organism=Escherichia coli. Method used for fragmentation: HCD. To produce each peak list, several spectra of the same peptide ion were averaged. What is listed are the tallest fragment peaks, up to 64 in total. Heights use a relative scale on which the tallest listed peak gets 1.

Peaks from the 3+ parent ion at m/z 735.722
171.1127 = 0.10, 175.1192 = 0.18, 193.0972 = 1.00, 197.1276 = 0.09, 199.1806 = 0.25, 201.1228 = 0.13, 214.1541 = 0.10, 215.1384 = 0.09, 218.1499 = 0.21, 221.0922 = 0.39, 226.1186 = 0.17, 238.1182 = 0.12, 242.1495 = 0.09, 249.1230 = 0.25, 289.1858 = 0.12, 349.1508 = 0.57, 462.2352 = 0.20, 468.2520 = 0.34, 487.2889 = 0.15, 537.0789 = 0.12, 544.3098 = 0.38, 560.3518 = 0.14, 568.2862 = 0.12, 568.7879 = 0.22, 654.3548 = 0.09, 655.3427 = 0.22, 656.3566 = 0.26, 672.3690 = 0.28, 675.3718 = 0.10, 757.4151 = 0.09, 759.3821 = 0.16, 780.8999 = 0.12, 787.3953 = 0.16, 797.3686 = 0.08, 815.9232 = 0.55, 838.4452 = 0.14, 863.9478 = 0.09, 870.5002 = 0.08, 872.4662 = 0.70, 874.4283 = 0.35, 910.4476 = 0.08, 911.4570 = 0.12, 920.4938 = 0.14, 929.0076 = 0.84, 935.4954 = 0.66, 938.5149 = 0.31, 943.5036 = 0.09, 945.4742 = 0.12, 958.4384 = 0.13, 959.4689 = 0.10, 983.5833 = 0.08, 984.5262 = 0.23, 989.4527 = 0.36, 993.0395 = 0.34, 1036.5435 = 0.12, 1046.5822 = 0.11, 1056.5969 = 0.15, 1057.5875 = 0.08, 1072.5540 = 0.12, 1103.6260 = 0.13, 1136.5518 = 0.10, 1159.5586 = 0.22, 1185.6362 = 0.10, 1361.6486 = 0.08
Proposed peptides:
#1 GYQLILRTTGLDSDQGPTAAK, very high, 99%
PTMs: none; Molecular formula: C95H157N27O33; Calculated monoisotopic mass: 2204.1437 Da; Taxon: Escherichia coli; Order not fixed by the main ion series: G1-Y2, P17-T18, A20-K21
Fragment matches:
m/z 171.1127: int GL
m/z 193.0972: a(2)
m/z 201.1228: y(2)-17
m/z 214.1541: int QL-28
m/z 218.1499: y(2)
m/z 221.0922: b(2)
m/z 242.1495: int QL
m/z 289.1858: y(3)
m/z 349.1508: b(3)
m/z 462.2352: b(4)
m/z 487.2889: y(5)
m/z 544.3098: y(6)
m/z 654.3548: y(7)-18
m/z 655.3427: y(7)-17
m/z 672.3690: y(7)
m/z 759.3821: y(15)^2
m/z 787.3953: y(8)
m/z 815.9232: y(16)^2
m/z 863.9478: y(17)-17^2
m/z 872.4662: y(17)^2
m/z 874.4283: y(9)
m/z 920.4938: y(18)-17^2
m/z 929.0076: y(18)^2
m/z 984.5262: y(19)-17^2
m/z 989.4527: y(10)
m/z 993.0395: y(19)^2
m/z 1103.6260: b(10)
m/z 1159.5586: y(12)
m/z 1361.6486: y(14)